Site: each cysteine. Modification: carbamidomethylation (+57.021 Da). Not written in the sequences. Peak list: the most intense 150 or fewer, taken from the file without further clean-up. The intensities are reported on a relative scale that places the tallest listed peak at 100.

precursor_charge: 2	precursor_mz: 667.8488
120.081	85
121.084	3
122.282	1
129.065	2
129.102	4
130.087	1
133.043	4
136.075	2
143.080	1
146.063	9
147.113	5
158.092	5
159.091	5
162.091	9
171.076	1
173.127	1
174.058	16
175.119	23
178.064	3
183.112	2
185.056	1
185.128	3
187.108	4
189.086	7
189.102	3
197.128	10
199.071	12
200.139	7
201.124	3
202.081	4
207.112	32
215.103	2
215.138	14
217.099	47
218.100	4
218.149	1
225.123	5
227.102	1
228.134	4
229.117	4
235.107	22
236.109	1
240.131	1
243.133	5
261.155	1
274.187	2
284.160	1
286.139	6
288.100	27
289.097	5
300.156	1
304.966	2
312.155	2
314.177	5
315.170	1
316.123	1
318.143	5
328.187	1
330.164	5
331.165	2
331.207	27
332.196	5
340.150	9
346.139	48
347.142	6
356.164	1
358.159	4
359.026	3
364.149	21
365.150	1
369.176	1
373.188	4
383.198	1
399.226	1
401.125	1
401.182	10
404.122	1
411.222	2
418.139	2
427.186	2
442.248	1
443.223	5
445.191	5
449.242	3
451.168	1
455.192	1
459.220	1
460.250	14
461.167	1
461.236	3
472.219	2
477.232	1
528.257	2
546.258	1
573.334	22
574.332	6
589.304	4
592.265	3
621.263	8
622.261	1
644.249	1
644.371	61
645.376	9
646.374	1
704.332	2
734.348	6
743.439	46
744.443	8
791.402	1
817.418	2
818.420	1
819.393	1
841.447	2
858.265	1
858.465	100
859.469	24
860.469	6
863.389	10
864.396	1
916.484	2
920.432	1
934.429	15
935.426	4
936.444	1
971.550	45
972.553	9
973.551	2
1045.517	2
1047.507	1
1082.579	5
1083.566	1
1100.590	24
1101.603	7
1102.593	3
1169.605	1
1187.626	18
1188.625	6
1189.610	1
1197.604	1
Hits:
#1 FSEIDVALEGVR, firm, 99%
Elemental formula: C59H95N15O20 | Theoretical neutral mass: 1333.6878 Da | Error: -3.5 ppm | Share of listed intensity explained: 75% | Cleavages seen: 11 of 11 | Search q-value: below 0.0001 | Protein match: EF-hand domain-containing protein D1 (Efhd1, Q9D4J1) | Protein positions: 176-187 | Order not fixed by the main ion series: none
Peaks accounted for: 175.119 -> y1; 274.187 -> y2; 331.207 -> y3; 460.250 -> y4; 573.334 -> y5; 644.371 -> y6; 743.439 -> y7; 858.465 -> y8; 971.550 -> y9; 1100.590 -> y10; 1187.626 -> y11; 235.107 -> b2; 364.149 -> b3; 477.232 -> b4; 592.265 -> b5; 158.092 -> y1-17; 443.223 -> y4-17; 841.447 -> y8-17; 1082.579 -> y10-18; 1083.566 -> y10-17; 1169.605 -> y11-18; 217.099 -> b2-18; 346.139 -> b3-18; 459.220 -> b4-18; 207.112 -> a2; 449.242 -> a4; 185.128 -> AL internal; 187.108 -> DV-28 internal; 201.124 -> ID-28 internal; 215.103 -> DV internal; 215.138 -> EI-28 internal; 225.123 -> EI-18 internal; 229.117 -> ID internal; 243.133 -> EI internal; 286.139 -> DVA internal; 300.156 -> LEG internal; 312.155 -> SEI-18 internal; 328.187 -> IDV internal; 330.164 -> SEI internal; 340.150 -> EID-18 internal; 358.159 -> EID internal; 399.226 -> IDVA internal; 445.191 -> SEID internal; 120.081 -> imm. F; 121.084 -> imm. F 13C; 218.100 -> b2-18 13C; 236.109 -> b2 13C; 331.165 -> SEI internal 13C; 347.142 -> b3-18 13C; 365.150 -> b3 13C; 574.332 -> y5 13C; 645.376 -> y6 13C; 646.374 -> y6 13C2; 744.443 -> y7 13C; 859.469 -> y8 13C; 860.469 -> y8 13C2; 972.553 -> y9 13C; 973.551 -> y9 13C2; 1101.603 -> y10 13C; 1188.625 -> y11 13C

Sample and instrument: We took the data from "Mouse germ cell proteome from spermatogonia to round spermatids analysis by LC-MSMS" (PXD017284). Material from Mus musculus was analysed. Recorded for this sample: material: male germ cells; time: round spermatids; fraction: fraction 1. Protease for the digest: trypsin. Acquisition: HCD on Q Exactive HF.